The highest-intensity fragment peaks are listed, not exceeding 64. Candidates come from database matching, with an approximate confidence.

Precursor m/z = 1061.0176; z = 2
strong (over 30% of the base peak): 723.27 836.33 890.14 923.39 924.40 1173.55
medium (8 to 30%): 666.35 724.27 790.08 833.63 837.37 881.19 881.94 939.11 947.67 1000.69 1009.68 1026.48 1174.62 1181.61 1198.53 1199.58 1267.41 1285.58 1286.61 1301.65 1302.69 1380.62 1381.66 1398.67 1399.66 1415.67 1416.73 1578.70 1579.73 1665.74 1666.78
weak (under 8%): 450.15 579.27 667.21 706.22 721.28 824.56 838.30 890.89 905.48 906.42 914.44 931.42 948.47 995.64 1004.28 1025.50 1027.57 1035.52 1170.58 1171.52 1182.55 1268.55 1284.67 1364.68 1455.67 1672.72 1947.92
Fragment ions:
450.15 → y3
579.27 → y4
666.35 → y5
667.21 → y5 13C
723.27 → y6
724.27 → y6 13C
790.08 → y13²⁺
833.63 → y14²⁺
836.33 → y7
837.37 → y7 13C
890.14 → y15²⁺
905.48 → y8-H2O
906.42 → y8-NH3
923.39 → y8
924.40 → y8 13C
931.42 → b8-NH3
947.67 → y16²⁺
1170.58 → a10
1173.55 → y10
1174.62 → y10 13C
1181.61 → b10-NH3
1182.55 → b10-NH3 13C
1198.53 → b10
1199.58 → b10 13C
1284.67 → y11-NH3
1285.58 → b11
1286.61 → b11 13C
1301.65 → y11
1302.69 → y11 13C
1380.62 → b12-H2O
1381.66 → b12-NH3
1398.67 → b12
1399.66 → b12 13C
1415.67 → y12
1416.73 → y12 13C
1455.67 → b13
1578.70 → y13
1579.73 → y13 13C
1665.74 → y14
1666.78 → y14 13C
Likeliest peptide: NLDLSYNQLHSLGSEQFR
P(correct): 99%
Lower-ranked matches: nothing close
Modifications: none
Calculated mass: 2120.0287 Da
Precursor mass error: -3.8 ppm
Explained intensity: 83%
Cleavages seen: 13 of 17
Neutral mass: 2120.021 Da
Stretches of unproven order: N1-L2, L9-H10, Q16-R18

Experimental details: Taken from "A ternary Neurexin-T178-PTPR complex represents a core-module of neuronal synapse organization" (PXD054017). The study's record names Mus musculus and Rattus norvegicus. Sample conditions: material: brain membrane fraction; treatment: affinity purification with anti-NRX1-3; method: Orbitrap Elite, CID top10. The protein sample was treated with trypsin for digestion. The fragments were produced by CID. The fragment scans are low resolution (about ±0.5 m/z).